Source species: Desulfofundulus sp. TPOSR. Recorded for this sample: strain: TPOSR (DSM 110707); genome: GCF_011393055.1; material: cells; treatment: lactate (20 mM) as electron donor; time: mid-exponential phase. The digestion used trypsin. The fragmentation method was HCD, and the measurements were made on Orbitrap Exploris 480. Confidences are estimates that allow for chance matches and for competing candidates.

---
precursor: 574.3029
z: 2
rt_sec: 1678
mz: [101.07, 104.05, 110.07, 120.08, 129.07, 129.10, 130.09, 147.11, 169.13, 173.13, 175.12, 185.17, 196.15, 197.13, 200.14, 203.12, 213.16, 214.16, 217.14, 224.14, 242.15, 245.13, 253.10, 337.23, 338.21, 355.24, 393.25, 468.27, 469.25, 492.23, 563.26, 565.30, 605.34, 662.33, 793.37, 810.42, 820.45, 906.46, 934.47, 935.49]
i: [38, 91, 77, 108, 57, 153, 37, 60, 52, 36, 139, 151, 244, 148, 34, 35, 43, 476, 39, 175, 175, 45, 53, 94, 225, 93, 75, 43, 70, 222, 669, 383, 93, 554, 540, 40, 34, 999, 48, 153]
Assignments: y1+ +R (175.12), y4+ +GME (492.23), y5+ +A (563.26), y6+ +V (662.33), y7+ +M (793.37), y8+ +L (906.46), b2+ +QI (242.15), b3+ +L (355.24), b2-H2O+ (224.14), b3-H2O+ (337.23), b3-NH3+ (338.21), b4-H2O+ (468.27), b4-NH3+ (469.25), a1+ (101.07), a2+ (214.16), parent-H2O++ (565.30), int. AG (129.07), int. LM-CO (217.14), int. LM (245.13), imm M (104.05)
Potential peptides: {"QILMVAGMER": "very high, 99%"}
Modifications: none
Molecular formula: C48H86N14O14S2
Calculated monoisotopic mass: 1146.5889 Da
Precursor error: +2.0 ppm
Intensity explained: 75%
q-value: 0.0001
Measured neutral mass: 1146.591 Da
Residues the ladder does not order: Q1-I2, G7-E9